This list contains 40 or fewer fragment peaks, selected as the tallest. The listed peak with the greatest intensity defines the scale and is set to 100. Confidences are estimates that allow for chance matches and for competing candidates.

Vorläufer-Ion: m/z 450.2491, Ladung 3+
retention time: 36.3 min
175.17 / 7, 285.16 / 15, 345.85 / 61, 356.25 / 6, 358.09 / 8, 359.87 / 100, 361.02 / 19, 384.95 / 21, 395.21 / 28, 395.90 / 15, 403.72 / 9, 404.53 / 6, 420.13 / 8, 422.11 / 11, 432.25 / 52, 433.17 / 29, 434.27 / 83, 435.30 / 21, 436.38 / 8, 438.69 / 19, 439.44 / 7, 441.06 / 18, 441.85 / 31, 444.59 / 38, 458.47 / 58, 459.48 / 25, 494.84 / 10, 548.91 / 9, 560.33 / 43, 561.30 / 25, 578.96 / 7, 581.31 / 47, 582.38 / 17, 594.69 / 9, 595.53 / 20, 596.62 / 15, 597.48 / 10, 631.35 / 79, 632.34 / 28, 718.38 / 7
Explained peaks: 175.17 y1; 432.25 y4; 560.33 y5; 631.35 y6; 384.95 y7(2+); 458.47 y8(2+); 434.27 b1; 581.31 b2; 718.38 b3; 359.87 b3(2+); 395.21 b4(2+); 494.84 b6(2+); 578.96 b8-H2O(2+); 444.59 precursor-H2O(3+); 435.30 b1 iso1; 582.38 b2 iso1; 632.34 y6 iso1
Candidate peptides: {"[+304.2071]-EFHAQASVR": 0.99}
PTMs: a TMTpro tag on the N-terminus; Calculated mass: 1347.7220 Da; Mass error: +2.6 ppm; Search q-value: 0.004; Observed mass: 1347.725 Da

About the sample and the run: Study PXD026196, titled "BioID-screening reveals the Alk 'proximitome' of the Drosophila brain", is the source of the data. The specimen is from Drosophila melanogaster. The sample: material: larval brain; extract: streptavidin pull-down of biotinylated proteins. The proteins were cleaved with trypsin. Data were collected with CID fragmentation on Orbitrap Fusion Lumos. Fragments were measured at unit resolution, so match them within 0.5 m/z.